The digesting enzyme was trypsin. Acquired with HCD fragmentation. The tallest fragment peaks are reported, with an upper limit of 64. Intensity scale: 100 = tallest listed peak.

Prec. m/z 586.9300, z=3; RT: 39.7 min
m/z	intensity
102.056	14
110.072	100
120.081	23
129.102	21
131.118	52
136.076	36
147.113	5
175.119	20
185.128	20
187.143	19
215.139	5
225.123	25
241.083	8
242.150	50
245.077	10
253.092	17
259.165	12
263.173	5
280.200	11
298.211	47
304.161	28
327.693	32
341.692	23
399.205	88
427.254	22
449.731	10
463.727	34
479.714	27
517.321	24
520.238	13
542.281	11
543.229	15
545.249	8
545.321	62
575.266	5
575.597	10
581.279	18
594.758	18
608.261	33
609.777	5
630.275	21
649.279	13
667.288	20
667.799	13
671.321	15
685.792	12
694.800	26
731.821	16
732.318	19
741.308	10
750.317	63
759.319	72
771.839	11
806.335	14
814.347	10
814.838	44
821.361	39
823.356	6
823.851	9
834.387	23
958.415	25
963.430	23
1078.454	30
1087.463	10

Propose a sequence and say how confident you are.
{"LQQ[Deamidated]EATEHATESEER": "99%"}

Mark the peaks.
102.056,immonium E
110.072,immonium H
175.119,y1
225.123,b2-NH3
242.150,b2
304.161,y2
479.714,y8^2
520.238,y4
594.758,y10^2
630.275,y11^2
649.279,y5
685.792,y12-H2O^2
694.800,y12^2
732.318,y6-H2O
750.317,y6
759.319,y13^2
814.347,y14-H2O^2
814.838,y14-NH3^2
821.361,y7
823.356,y14^2
823.851,y14^2 isotope
958.415,y8
1087.463,y9

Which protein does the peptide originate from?
EMILIN-1 (EMILIN1, Q9Y6C2), residues 692 to 706.